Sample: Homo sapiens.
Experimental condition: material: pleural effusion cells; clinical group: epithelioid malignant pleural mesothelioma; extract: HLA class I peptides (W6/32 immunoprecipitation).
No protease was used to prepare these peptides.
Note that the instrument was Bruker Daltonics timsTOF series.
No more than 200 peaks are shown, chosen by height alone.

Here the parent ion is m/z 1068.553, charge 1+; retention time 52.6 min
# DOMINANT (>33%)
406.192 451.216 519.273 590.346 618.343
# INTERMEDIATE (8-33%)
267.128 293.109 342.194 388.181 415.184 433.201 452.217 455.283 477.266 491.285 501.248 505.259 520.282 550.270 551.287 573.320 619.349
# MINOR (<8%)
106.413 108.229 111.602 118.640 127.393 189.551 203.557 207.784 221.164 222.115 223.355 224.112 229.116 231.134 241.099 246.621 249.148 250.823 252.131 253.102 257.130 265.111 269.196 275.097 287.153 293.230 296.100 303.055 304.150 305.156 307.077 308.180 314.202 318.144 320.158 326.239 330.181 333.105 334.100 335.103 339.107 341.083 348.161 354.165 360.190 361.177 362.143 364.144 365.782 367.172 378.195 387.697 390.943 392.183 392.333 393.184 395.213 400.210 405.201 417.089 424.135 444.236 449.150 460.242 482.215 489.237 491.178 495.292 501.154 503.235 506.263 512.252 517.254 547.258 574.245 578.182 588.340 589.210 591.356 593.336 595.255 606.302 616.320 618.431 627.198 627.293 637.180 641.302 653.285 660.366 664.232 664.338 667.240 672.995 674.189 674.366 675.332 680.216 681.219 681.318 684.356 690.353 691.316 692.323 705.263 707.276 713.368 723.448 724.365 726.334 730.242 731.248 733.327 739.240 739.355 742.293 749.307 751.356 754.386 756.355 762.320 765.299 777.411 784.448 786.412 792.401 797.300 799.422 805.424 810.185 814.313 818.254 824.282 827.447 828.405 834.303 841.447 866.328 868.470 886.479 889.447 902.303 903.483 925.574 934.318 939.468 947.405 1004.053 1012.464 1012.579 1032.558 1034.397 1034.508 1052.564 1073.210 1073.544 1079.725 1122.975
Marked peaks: 267.128 = y2 +TF; 354.165 = y3 +S; 451.216 = y4 +P; 550.270 = y5 +V; 293.109 = b2 +EY; 406.192 = b3 +I; 519.273 = b4 +L; 618.343 = b5 +V; 903.483 = b8 +PST; 433.201 = y4-H2O; 501.248 = b4-H2O; 784.448 = b7-H2O; 265.111 = a2; 378.195 = a3; 491.285 = a4; 590.346 = a5; 326.239 = int ILV; 452.217 = y4 iso1; 520.282 = b4 iso1; 591.356 = a5 iso1; 619.349 = b5 iso1
Suggested sequence: EYILVPSTF
Probability correct: 0.99
Share of listed intensity explained: 51%
From protein: Calpain-2 catalytic subunit (CAPN2, P17655)
Protein positions: 481-489
Species: Homo sapiens
Precursor neutral mass: 1067.546 Da
Residues whose order the peaks leave open: E1-Y2